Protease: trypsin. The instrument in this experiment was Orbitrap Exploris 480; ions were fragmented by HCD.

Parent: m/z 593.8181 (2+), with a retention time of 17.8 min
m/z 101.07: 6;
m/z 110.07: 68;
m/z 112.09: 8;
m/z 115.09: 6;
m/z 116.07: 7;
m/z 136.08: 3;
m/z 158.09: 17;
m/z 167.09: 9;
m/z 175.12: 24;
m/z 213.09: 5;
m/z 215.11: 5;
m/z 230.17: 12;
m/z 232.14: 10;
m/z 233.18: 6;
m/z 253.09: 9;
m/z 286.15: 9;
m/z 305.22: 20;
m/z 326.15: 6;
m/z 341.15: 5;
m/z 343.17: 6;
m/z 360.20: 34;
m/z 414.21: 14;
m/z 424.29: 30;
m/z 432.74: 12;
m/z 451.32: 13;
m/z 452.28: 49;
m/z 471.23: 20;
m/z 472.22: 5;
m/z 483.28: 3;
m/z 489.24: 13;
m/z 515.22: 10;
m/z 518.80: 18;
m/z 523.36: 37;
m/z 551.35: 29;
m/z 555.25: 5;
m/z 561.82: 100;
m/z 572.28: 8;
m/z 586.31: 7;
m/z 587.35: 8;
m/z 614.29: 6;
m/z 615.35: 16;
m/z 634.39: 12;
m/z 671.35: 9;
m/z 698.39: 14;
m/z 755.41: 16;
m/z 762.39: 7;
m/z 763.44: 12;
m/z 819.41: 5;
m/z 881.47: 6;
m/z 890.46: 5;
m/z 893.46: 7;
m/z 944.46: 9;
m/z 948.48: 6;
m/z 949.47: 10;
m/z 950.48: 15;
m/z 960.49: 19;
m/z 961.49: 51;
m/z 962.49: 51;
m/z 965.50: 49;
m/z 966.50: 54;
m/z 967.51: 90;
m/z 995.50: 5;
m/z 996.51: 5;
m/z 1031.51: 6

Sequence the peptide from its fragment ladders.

Neutral precursor mass: 1185.622 Da, from m/z 593.8181 at charge 2+.

We read the y series from the C-terminus, starting from water plus a proton (19.018):
y1 175.12: +156.10 = R
y2 232.14: +57.02 = G
y3 360.20: +128.06 = Q
y4 489.24: +129.04 = E
Gap from the last y ion to MH+: 697.39 = a stretch of undetermined residues

The b ladder begins at 1.007 (a proton) and is read from the N-terminus:
b1 452.28: +451.27 = F with the terminal +304.21
b2 551.35: +99.07 = V
b3 698.39: +147.04 = M(+15.99)

Spectrum assigned to [TMTpro]-FVM[Oxidation]EQGR (calc. 1185.614 Da).

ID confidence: near certain
Ion assignments: 101.07 immonium Q; 112.09 immonium R-NH3; 158.09 y1-NH3; 175.12 y1; 215.11 y2-NH3; 232.14 y2; 305.22 cleaved tag; 343.17 y3-NH3; 360.20 y3; 424.29 a1; 452.28 b1; 471.23 y4-H2O; 472.22 y4-NH3; 489.24 y4; 523.36 a2; 551.35 b2; 561.82 p-CH4SO++; 572.28 y5-CH4SO; 634.39 b3-CH4SO; 671.35 y6-CH4SO; 698.39 b3; 763.44 b4-CH4SO